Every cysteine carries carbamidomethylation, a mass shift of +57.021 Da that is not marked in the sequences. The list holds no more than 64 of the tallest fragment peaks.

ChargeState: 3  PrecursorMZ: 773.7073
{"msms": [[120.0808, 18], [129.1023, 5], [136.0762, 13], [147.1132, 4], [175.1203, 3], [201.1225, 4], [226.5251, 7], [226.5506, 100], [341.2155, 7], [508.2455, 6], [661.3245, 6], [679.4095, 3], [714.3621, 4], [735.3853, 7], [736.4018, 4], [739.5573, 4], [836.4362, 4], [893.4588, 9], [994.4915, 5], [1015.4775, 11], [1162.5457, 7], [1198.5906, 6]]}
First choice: TGRGDQVSVDFYTGTPGMFGVK
Confidence in the match: 90%
Share of listed intensity explained: 40% | Backbone bonds with an ion: 8 of 21 | Measured neutral mass: 2318.100 Da
Ions assigned:
- 147.11: y(1)+
- 735.39: y(7)+
- 836.44: y(8)+
- 893.46: y(9)+
- 994.49: y(10)+
- 714.36: b(7)+
- 1015.48: b(10)+
- 508.25: b(10)++
- 1162.55: b(11)+
- 129.10: y(1)-H2O+
- 120.08: imm F
- 136.08: imm Y

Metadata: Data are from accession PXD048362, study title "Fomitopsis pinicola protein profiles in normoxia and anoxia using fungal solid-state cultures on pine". Biological source: Fomitopsis pinicola. The enzyme used for digestion was trypsin. The data come from Orbitrap Exploris 480.